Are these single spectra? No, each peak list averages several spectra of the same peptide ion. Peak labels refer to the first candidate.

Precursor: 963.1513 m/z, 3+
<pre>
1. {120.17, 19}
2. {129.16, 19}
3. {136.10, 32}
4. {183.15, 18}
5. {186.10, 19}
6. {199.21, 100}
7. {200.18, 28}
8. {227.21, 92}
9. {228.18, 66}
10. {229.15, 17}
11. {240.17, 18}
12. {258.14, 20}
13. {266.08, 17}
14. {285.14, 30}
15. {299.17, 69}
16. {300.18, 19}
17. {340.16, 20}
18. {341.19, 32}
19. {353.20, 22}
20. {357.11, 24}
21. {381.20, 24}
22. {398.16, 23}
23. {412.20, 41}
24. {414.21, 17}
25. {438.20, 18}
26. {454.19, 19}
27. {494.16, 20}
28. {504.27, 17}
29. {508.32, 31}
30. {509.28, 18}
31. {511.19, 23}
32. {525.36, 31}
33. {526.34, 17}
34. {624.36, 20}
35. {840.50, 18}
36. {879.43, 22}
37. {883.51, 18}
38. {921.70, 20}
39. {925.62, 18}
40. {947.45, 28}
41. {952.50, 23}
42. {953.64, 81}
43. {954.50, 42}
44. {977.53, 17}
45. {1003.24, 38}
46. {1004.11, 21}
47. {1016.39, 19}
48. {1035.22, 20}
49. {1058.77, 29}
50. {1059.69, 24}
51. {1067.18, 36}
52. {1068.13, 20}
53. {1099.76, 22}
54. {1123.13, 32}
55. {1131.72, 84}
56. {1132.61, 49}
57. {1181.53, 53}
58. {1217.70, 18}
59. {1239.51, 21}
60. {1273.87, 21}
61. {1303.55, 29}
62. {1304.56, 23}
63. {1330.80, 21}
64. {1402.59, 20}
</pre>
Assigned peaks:
| m/z | ion |
|---|---|
| 199.21 | a2 |
| 227.21 | b2 |
| 1131.72 | y10 |
| 953.64 | y18^2 |
| 1181.53 | y22^2 |
| 1132.61 | y10+i |
| 1003.24 | y19^2 |
| 136.10 | Y immonium |
| 508.32 | y4 |
| 1303.55 | y12 |
| 1058.77 | y20-H2O^2 |
| 1304.56 | y12+i |
| 879.43 | y8 |
| 340.16 | b3 |
| 1402.59 | y13 |
| 129.16 | y1-H2O |
| 1016.39 | y9 |
| 883.51 | b8 |
Likeliest peptide: IILDAVEQ[Deamidated]VGGIYLVTADHGNAEDM[Oxidation]VK
Est. probability: 90%
Molecular formula: C126H203N31O44S | Theoretical neutral mass: 2886.4321 Da | Share of listed intensity explained: 40% | Source protein: 2,3-bisphosphoglycerate-independent phosphoglycerate mutase (P30792) | Residues: 454-480 | Order not fixed by the main ion series: D4-A5, V6-Q8, G10-L14, T16-A17, G20-E23, D24-K27

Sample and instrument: The sample under study is from Zea mays. Precursor fragmentation: HCD. Fragment m/z values are accurate only to about 0.5.